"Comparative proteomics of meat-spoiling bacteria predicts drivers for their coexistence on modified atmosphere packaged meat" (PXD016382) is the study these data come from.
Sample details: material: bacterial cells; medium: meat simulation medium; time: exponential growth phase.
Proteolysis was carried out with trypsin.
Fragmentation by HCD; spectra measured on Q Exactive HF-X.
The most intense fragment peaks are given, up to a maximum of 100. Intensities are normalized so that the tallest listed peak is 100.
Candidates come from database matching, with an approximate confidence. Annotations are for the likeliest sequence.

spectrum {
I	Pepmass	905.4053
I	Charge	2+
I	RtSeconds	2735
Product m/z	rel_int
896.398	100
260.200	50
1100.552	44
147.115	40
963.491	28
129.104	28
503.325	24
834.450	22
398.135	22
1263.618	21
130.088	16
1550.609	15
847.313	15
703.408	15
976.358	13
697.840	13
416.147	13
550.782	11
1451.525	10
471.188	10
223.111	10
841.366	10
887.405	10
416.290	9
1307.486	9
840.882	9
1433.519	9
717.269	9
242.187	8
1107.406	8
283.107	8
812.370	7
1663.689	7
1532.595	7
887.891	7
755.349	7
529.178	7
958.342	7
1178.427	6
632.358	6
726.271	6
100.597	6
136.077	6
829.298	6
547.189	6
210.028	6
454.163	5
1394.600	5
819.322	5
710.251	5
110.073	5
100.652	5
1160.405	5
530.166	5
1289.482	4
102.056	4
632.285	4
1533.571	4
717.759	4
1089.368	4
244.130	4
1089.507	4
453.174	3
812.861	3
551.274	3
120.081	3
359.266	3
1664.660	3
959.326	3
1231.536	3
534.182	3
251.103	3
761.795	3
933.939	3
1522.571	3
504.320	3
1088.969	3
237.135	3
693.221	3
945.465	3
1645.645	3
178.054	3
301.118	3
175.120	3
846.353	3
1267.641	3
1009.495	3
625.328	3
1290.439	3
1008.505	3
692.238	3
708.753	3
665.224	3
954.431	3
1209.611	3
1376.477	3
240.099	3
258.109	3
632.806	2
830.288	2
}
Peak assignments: 147.115 (y1) | 260.200 (y2) | 359.266 (y3) | 416.290 (y4) | 503.325 (y5) | 703.408 (y7) | 834.450 (y8) | 963.491 (y9) | 1100.552 (y10) | 550.782 (y10 2+) | 1263.618 (y11) | 697.840 (y12 2+) | 755.349 (y13 2+) | 812.370 (y14 2+) | 840.882 (y15 2+) | 301.118 (b3) | 416.147 (b4) | 547.189 (b5) | 710.251 (b6) | 847.313 (b7) | 976.358 (b8) | 1107.406 (b9) | 1178.427 (b10) | 1307.486 (b11) | 1451.525 (b13) | 726.271 (b13 2+) | 1550.609 (b14) | 1663.689 (b15) | 129.104 (y1-H2O) | 130.088 (y1-NH3) | 242.187 (y2-H2O) | 283.107 (b3-H2O) | 398.135 (b4-H2O) | 529.178 (b5-H2O) | 530.166 (b5-NH3) | 692.238 (b6-H2O) | 693.221 (b6-NH3) | 829.298 (b7-H2O) | 830.288 (b7-NH3) | 958.342 (b8-H2O) | 959.326 (b8-NH3) | 1289.482 (b11-H2O) | 1433.519 (b13-H2O) | 717.269 (b13-H2O 2+) | 717.759 (b13-NH3 2+) | 1532.595 (b14-H2O) | 1533.571 (b14-NH3) | 102.056 (a1) | 819.322 (a7) | 896.398 (p-H2O 2+) | 244.130 (int. SGV) | 110.073 (imm(H)) | 136.077 (imm(Y))
Leading candidate: EGNDMYHEMAESGVLK
Conf.: secure
Mods: none; Formula: C75H116N20O28S2; Precursor mass error: +13.9 ppm; Intensity explained: 79%; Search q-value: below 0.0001; Measured neutral mass: 1808.796 Da